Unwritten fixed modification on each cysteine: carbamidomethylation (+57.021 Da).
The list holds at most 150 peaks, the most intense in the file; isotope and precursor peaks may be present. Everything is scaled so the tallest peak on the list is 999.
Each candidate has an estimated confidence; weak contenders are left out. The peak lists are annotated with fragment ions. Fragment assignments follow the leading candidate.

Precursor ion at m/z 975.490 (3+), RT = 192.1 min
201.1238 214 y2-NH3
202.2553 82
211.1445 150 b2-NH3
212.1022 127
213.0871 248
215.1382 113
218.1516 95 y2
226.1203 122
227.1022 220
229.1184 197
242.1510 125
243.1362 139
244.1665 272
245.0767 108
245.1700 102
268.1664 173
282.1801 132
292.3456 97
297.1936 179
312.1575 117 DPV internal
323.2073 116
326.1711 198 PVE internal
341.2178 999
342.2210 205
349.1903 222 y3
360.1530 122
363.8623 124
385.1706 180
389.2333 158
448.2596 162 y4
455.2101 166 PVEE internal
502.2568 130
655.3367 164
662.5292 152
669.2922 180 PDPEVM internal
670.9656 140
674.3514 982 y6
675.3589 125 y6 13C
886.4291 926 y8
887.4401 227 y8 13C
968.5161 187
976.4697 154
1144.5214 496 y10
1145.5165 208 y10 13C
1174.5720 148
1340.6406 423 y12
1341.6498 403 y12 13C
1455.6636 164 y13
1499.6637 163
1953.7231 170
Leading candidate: VKVWGNVVTVEWADPVEEPDPEVMAK as its M+1 isotope, 80% or VKVWGN[+0.9840]VVTVEWADPVEEPDPEVMAK, 10%
Either deamidation, or the instrument picked a heavier isotope.
Precursor neutral mass: 2923.448 Da (M+1 peak)

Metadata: The sample was taken from Homo sapiens. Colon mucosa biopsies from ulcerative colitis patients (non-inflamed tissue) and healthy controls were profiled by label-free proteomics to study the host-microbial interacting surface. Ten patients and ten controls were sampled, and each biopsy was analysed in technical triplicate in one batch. Sample details: material: colon mucosa biopsy (sigmoid); clinical group: ulcerative colitis (non-inflamed tissue); method: nanoLC C18, Q Exactive Plus, positive DDA, label-free. Digestion: trypsin. MS2 fragmentation method: HCD.